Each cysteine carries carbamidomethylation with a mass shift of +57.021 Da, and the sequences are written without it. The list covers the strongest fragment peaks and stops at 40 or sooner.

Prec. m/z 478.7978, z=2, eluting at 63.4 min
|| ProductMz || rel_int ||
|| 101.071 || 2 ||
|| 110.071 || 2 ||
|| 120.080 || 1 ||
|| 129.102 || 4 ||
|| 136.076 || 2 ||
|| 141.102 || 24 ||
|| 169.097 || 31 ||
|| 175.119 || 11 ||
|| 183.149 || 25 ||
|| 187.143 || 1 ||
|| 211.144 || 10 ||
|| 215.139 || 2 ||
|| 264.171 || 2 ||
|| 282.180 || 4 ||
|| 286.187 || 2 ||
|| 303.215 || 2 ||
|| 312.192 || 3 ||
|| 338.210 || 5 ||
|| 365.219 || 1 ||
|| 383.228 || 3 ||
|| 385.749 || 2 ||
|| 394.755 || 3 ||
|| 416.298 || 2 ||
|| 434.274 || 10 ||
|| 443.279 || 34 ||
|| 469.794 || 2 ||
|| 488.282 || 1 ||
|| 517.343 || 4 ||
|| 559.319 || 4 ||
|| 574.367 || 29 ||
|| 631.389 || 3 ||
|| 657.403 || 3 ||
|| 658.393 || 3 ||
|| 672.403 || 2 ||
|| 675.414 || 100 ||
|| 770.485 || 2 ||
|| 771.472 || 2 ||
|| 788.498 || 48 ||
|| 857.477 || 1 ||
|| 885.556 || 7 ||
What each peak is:
| m/z | ion |
|---|---|
| 141.102 | a2 |
| 169.097 | b2 |
| 175.119 | y1 |
| 183.149 | internal PI-28 |
| 187.143 | internal IT-28 |
| 211.144 | internal PI |
| 215.139 | internal IT |
| 264.171 | b3-18 |
| 282.180 | b3 |
| 286.187 | y2-17 |
| 303.215 | y2 |
| 312.192 | internal PIT |
| 338.210 | y6^2 |
| 365.219 | b4-18 |
| 383.228 | b4 |
| 385.749 | y7-18^2 |
| 394.755 | y7^2 |
| 416.298 | y3 |
| 434.274 | y8-18^2 |
| 443.279 | y8^2 |
| 469.794 | precursor-18^2 |
| 517.343 | y4 |
| 574.367 | y5 |
| 657.403 | y6-18 |
| 658.393 | y6-17 |
| 675.414 | y6 |
| 770.485 | y7-18 |
| 771.472 | y7-17 |
| 788.498 | y7 |
| 885.556 | y8 |
Best match: APITGTIKR
How sure: very strong, 99%
Modifications: none
Formula: C42H77N13O12
Calculated monoisotopic mass: 955.5815 Da
Precursor error: -0.4 ppm
Share of listed intensity explained: 95%
Backbone bonds with an ion: 8 of 8
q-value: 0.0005
Protein match: Cytochrome c oxidase subunit 9, mitochondrial (COX9, P07255)
Residues: 4-12
Observed mass: 955.581 Da
Termini: one end was not made by the enzyme
Stretches of unproven order: none

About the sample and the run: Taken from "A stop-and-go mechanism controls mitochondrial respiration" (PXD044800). This one is from Saccharomyces cerevisiae. Sample details: material: mitochondria. Peptides were generated by digestion with trypsin. Acquisition was done on Orbitrap Exploris 480.